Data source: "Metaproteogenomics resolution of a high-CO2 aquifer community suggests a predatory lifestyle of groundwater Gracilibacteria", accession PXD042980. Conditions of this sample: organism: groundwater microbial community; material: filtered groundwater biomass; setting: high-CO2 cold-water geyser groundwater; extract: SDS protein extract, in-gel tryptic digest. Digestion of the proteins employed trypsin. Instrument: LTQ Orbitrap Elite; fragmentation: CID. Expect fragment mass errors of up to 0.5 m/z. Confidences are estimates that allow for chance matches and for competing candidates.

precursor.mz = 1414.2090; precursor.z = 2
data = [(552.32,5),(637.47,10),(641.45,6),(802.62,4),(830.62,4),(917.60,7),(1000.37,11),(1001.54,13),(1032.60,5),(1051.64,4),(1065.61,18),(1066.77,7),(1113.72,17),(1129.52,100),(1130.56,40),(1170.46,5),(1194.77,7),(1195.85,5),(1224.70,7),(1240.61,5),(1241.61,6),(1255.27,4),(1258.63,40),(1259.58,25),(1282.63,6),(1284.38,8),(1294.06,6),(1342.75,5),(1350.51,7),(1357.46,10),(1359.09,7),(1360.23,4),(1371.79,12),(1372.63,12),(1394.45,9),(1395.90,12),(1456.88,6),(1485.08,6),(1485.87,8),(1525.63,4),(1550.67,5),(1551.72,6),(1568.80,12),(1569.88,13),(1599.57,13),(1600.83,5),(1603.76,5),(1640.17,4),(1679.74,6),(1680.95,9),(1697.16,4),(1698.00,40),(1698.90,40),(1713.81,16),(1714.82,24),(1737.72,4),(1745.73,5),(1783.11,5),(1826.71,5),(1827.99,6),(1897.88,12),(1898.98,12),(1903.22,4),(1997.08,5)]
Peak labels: 552.32 (y4-H2O); 641.45 (y5); 830.62 (b7); 917.60 (y7); 1000.37 (b9); 1032.60 (y8); 1113.72 (b10); 1129.52 (y9); 1130.56 (y9 iso1); 1240.61 (y10-H2O); 1241.61 (y10-NH3); 1258.63 (y10); 1259.58 (y10 iso1); 1282.63 (y22^2+); 1342.75 (b12); 1371.79 (y11); 1372.63 (y11 iso1); 1550.67 (b14-H2O); 1551.72 (b14-NH3); 1568.80 (b14); 1569.88 (b14 iso1); 1599.57 (y13); 1679.74 (b15-H2O); 1680.95 (b15-NH3); 1698.00 (b15); 1698.90 (b15 iso1); 1713.81 (y14); 1826.71 (y15); 1897.88 (y16); 1898.98 (y16 iso1); 1997.08 (y17)
Suggested sequence: DFPEIEVVAINDLLEPDYLAYM(+15.99)LK picked at isotope +1
Estimated confidence: firm, 98%
Modifications: oxidation on M22
Formula: C131H200N26O41S
Theoretical neutral mass: 2825.4085 Da
Intensity explained: 68%
Cleavages seen: 13 of 23
Residues the ladder does not order: D1-F2, P3-V7, Y18-L19, A20-K24